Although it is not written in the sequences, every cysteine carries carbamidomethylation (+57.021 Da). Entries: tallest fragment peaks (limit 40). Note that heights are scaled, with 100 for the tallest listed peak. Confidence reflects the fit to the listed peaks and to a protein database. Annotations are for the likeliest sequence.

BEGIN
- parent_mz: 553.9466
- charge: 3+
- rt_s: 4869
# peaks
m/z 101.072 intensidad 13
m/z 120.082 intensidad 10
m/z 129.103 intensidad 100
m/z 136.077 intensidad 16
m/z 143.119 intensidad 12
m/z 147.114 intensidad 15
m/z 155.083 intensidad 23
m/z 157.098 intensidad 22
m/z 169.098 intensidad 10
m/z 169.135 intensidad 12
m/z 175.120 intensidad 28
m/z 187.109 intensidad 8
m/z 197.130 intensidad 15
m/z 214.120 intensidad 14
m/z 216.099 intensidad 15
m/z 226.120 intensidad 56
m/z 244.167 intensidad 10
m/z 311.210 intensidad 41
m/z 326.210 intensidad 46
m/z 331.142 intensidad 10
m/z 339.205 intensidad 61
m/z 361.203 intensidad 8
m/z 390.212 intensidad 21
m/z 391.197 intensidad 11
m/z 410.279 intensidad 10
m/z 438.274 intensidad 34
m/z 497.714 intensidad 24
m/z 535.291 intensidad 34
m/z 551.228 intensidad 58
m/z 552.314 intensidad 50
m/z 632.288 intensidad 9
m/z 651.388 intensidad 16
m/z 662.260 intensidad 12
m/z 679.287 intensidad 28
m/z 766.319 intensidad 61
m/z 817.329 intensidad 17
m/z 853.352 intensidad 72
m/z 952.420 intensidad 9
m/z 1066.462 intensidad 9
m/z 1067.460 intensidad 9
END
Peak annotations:
y1 +R	175.120
y3 +SQ(deam)	391.197
y4 +C	551.228
y5 +Q	679.287
y6 +S	766.319
y7 +S	853.352
y8 +V	952.420
y9 +N	1066.462
b2 +GV	157.098
y5-NH3	662.260
y5-H2O 2+	331.142
a2	129.103
internal PG	155.083
internal VS-H2O	169.098
internal VP-CO	169.135
internal VS	187.109
internal VP	197.130
internal VN	214.120
internal SQ	216.099
internal PGA	226.120
internal PGAI	339.205
internal PGAIV	438.274
internal PGAIVN	552.314
imm Q	101.072
y9 isotope	1067.460
Best hit: GVPGAIVNVSSQCSQ(deam)R
Probability correct: 98%
Other contenders: n/a
Calculated mass: 1658.8046 Da | Mass error: +8.0 ppm | Matched intensity: 72% | Bond coverage: 9 of 15 | Observed mass: 1658.818 Da | Residues whose order the peaks leave open: G1-V2, P3-V7, S14-Q15

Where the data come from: In terms of species, the sample is from Homo sapiens. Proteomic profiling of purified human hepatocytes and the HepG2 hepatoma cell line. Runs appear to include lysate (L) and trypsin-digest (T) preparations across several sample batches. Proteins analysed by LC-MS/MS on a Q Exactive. Recorded for this sample: method: Q Exactive, LC-MS/MS. Digested with trypsin. The fragments were produced by HCD.